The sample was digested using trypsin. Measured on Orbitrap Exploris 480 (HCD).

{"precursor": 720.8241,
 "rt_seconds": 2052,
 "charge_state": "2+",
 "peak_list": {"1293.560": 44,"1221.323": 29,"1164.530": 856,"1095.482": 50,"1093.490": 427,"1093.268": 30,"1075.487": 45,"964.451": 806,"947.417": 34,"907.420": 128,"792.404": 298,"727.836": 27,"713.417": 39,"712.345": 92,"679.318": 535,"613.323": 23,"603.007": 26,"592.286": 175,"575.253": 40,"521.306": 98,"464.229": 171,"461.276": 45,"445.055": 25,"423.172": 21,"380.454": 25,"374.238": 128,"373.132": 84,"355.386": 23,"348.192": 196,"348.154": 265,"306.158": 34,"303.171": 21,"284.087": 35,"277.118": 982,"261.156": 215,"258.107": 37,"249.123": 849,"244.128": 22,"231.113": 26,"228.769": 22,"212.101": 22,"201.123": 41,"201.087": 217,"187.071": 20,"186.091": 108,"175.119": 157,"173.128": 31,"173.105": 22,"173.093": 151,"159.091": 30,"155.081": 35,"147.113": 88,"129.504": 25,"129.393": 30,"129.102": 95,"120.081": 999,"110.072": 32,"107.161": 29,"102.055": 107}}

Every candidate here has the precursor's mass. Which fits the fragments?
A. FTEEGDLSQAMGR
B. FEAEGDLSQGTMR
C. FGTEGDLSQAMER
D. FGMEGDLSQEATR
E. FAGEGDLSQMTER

Chosen: B (FEAEGDLSQGTMR). Number of matched b and y ions: 3 for A, 13 for B, 2 for C, 2 for D and 2 for E.

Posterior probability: 99%
What each peak is:
102.055,imm E
120.081,imm F
173.093,int(EA-CO)
173.128,int(LS-CO)
175.119,y1
187.071,int(EG)
201.087,int(EA)
201.123,int(LS)
249.123,a2
258.107,int(AEG)
277.118,b2
306.158,y2
348.154,b3
373.132,int(AEGD)
464.229,y4
575.253,y5-NH3
592.286,y5
679.318,y6
792.404,y7
907.420,y8
947.417,y9-NH3
964.451,y9
1075.487,y10-H2O
1093.490,y10
1164.530,y11
1293.560,y12